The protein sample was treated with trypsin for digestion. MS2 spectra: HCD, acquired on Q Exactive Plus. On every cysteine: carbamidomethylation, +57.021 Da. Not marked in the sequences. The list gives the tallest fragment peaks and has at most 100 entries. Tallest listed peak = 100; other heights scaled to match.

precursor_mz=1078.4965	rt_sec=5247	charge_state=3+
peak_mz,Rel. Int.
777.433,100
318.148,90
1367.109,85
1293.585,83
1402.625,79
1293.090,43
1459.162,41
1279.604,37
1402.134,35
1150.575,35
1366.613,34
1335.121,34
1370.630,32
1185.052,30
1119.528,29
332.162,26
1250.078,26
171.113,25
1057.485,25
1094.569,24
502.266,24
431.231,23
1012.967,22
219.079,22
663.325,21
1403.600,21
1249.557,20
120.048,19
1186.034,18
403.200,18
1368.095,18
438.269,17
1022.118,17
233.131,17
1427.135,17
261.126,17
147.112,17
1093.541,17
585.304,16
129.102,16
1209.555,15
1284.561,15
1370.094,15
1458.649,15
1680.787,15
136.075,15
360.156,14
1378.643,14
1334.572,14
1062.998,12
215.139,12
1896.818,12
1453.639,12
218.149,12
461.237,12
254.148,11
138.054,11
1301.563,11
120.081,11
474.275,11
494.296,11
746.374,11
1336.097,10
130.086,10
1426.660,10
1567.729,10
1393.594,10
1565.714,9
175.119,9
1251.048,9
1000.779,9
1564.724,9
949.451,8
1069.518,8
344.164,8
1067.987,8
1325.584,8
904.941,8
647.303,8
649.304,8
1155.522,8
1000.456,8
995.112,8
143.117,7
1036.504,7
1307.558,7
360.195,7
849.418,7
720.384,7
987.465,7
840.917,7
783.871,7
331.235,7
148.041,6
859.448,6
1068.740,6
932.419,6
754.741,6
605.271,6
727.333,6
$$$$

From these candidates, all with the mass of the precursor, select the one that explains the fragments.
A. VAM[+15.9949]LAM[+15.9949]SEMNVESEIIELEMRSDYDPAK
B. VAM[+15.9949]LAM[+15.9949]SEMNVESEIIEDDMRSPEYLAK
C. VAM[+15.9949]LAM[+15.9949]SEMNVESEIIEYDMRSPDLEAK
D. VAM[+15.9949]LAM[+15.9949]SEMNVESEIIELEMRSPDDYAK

VAM[+15.9949]LAM[+15.9949]SEMNVESEIIEDDMRSPEYLAK, option B.

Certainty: 0.99
Explained peaks: 147.112 (y1); 218.149 (y2); 331.235 (y3); 494.296 (y4); 720.384 (y6); 1094.569 (y9); 1453.639 (y12); 727.333 (y12++); 783.871 (y13++); 904.941 (y15++); 1012.967 (y17++); 1119.528 (y19++); 1185.052 (y20++); 1249.557 (y21++); 1293.090 (y22++); 1366.613 (y23++); 1402.134 (y24++); 1458.649 (y25++); 1567.729 (y27++); 171.113 (b2); 318.148 (b3); 431.231 (b4); 502.266 (b5); 649.304 (b6); 1209.555 (b11); 129.102 (y1-H2O); 130.086 (y1-NH3); 1284.561 (y22-NH3++); 1393.594 (y24-NH3++); 1426.660 (y25-CH4SO++); 254.148 (b3-CH4SO); 438.269 (b5-CH4SO); 585.304 (b6-CH4SO); 932.419 (b9-CH4SO); 143.117 (a2); 474.275 (a5); 332.162 (internal-AM[+15.9949]L); 403.200 (internal-AM[+15.9949]LA); 136.075 (Y immonium); 1293.585 (y22++ iso1); 1367.109 (y23++ iso1); 1402.625 (y24++ iso1); 1459.162 (y25++ iso1)